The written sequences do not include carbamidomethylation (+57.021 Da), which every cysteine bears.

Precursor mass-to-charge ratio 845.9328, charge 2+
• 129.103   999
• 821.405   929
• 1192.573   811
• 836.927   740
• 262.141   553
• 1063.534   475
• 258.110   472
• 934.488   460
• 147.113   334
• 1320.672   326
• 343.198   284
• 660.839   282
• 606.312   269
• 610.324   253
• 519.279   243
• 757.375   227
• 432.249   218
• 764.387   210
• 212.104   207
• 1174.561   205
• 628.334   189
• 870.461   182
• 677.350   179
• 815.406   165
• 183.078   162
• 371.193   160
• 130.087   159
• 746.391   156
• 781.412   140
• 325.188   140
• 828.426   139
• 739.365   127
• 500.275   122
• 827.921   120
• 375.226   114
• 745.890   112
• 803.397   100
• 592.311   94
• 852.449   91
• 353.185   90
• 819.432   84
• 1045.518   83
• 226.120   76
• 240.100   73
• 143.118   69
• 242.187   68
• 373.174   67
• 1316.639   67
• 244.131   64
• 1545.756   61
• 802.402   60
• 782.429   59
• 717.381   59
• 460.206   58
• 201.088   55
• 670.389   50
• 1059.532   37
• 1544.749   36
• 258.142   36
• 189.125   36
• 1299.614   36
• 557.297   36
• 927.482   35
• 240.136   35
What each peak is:
mz,ion
129.10,y1-H2O
130.09,y1-NH3
147.11,y1
183.08,b2-H2O
201.09,b2
240.10,b3-H2O
242.19,internal LK
244.13,y2-H2O
258.11,b3
262.14,y2
343.20,a4
353.19,b4-H2O
371.19,b4
373.17,internal SGID
375.23,y3
432.25,y4
500.28,internal LKEE
519.28,y5
606.31,y6
610.32,b6-H2O
628.33,b6
660.84,y13++
677.35,y7
717.38,y14++
739.37,b7-H2O
745.89,y15++
746.39,y15++ 13C
757.38,b7
764.39,y8
781.41,y16++
803.40,y9-H2O
821.41,y9
836.93,precursor-H2O++
852.45,b8-H2O
870.46,b8
927.48,b9
934.49,y10
1045.52,y11-H2O
1063.53,y11
1174.56,y12-H2O
1192.57,y12
1299.61,b14-NH3
1316.64,b14
1320.67,y13
1544.75,b16
1545.76,b16 13C
Plausible peptides:
#1 EAGLKEEIGSASSGIDK	near certain
Calculated mass: 1689.8421 Da | Precursor mass error: +5.3 ppm | Explained intensity: 88% | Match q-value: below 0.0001 | Observed mass: 1689.851 Da | Order not fixed by the main ion series: none

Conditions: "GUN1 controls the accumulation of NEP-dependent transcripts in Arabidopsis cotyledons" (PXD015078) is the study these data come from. Species of origin: Arabidopsis thaliana. Sample details: strain: Col-0; genotype: wild type; material: seedlings (cotyledons); treatment: none (no lincomycin); time: 6 days after sowing; extract: soluble protein fraction. Peptides were generated by digestion with trypsin. Spectrometer: Q Exactive.